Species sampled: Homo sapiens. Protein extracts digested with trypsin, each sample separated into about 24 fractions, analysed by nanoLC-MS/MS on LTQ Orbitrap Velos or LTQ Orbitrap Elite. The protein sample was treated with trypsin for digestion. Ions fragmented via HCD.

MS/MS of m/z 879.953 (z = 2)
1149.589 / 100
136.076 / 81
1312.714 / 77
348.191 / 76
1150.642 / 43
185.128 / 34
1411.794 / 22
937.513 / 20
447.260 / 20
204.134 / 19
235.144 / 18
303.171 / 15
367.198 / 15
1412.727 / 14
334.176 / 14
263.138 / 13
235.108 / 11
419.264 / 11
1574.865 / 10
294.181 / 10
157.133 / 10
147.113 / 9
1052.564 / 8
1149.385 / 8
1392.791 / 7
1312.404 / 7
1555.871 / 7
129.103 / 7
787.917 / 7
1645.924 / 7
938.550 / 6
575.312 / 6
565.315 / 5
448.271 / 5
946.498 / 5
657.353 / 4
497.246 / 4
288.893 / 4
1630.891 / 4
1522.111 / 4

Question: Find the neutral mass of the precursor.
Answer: 1757.891 Da. Working: subtract the proton mass 1.00728 from the m/z, then multiply by 2.

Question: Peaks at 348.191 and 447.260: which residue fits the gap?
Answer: The residue mass of valine (V) is 99.068, which matches the gap of 99.069.

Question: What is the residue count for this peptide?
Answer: 15 residues long.

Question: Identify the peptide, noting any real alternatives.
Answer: IAYVYPDERTALYGK
Probability: 99%

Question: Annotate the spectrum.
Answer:
y10 1149.589
immonium Y 136.076
b3 348.191
b2 185.128
y8 937.513
b4 447.260
y2 204.134
int YV-CO 235.144
y3 367.198
int AYV 334.176
int YV 263.138
int AY 235.108
a4 419.264
a2 157.133
y1 147.113
y1-H2O 129.103